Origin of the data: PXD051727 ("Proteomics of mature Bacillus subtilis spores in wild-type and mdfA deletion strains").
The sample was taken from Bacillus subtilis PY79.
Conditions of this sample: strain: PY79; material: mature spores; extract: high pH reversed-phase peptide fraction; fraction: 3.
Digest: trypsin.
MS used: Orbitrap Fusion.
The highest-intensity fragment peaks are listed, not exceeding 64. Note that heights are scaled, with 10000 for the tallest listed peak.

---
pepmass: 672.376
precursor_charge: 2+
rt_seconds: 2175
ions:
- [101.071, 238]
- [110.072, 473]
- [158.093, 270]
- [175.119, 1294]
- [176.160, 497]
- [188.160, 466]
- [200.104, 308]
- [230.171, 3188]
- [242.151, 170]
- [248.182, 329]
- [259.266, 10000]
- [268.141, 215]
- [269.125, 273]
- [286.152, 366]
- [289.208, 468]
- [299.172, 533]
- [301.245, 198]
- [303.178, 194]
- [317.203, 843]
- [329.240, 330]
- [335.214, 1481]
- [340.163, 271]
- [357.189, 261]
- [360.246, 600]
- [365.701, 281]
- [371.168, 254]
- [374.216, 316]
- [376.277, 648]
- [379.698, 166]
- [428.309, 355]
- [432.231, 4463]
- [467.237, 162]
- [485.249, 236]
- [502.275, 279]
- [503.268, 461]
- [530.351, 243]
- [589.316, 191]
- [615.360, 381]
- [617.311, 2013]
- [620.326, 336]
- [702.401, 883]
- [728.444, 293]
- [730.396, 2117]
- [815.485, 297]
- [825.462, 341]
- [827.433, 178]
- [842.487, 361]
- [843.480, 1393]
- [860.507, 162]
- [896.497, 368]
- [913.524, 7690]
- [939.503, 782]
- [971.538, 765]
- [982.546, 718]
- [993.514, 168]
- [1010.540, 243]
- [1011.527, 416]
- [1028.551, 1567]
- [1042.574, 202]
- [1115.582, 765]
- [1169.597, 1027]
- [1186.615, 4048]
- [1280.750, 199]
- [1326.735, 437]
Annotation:
  101.071 imm(Q)
  158.093 y1-17
  175.119 y1
  230.171 tag ion
  286.152 y2-17
  289.208 a1
  299.172 int(ANL)
  303.178 y2
  317.203 b1
  357.189 y3-17
  374.216 y3
  615.360 y5
  728.444 y6
  825.462 b6-17
  896.497 y8-17
  913.524 y8
  1010.540 y9-17
Assignment: [TMT6plex]-SNANLLQAQR, probability 90%
Modifications: a TMT 6/10/11-plex tag on the N-terminus; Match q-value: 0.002; Species: Bacillus subtilis; Observed mass: 1342.737 Da; Order not fixed by the main ion series: A3-N4, L6-Q7